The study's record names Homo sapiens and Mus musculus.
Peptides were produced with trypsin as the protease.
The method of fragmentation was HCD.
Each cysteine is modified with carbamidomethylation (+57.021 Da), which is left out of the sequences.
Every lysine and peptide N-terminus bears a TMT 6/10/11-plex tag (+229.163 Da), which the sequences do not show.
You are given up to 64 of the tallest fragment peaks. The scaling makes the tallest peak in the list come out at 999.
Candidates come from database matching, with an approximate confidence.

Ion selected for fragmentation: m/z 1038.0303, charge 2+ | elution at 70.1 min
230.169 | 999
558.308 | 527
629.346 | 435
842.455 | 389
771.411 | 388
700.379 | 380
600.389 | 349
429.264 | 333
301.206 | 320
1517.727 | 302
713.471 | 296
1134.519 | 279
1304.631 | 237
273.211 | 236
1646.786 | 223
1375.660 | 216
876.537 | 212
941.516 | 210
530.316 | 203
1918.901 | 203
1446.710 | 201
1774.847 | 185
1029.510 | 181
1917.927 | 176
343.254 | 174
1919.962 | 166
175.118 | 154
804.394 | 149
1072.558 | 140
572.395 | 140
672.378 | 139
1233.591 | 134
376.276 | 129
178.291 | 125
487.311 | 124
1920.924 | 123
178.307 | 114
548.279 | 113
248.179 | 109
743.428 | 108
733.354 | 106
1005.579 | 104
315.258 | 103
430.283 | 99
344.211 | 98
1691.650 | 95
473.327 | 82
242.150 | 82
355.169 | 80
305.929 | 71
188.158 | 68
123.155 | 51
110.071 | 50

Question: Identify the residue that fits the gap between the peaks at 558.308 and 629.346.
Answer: With a residue mass of 71.037, alanine (A) matches the gap of 71.038.

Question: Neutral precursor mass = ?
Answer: 2074.046 Da, which is the difference m/z − 1.00728 multiplied by 2.

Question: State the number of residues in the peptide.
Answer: Its length is 19 residues.

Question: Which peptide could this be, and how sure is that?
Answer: AQEAAAAVMQAAANSAQSR
Probability correct: 0.99

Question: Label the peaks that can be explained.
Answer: 175.118: y1 | 548.279: y5 | 733.354: y7 | 804.394: y8 | 1134.519: y11 | 1233.591: y12 | 1304.631: y13 | 1375.660: y14 | 1446.710: y15 | 1517.727: y16 | 1646.786: y17 | 1774.847: y18 | 301.206: b1 | 429.264: b2 | 558.308: b3 | 629.346: b4 | 700.379: b5 | 771.411: b6 | 842.455: b7 | 941.516: b8 | 1072.558: b9 | 273.211: a1 | 530.316: a3 | 1029.510: parent-17^2 | 242.150: internal-AAV | 230.169: cleaved tag

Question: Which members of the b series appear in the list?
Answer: b1, b2, b3, b4, b5, b6, b7, b8 and b9.

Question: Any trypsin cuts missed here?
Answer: Missed sites: 0.

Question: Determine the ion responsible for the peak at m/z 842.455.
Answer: The ion b7 accounts for m/z 842.455: the first 7 residues (AQEAAAA), charge 1+.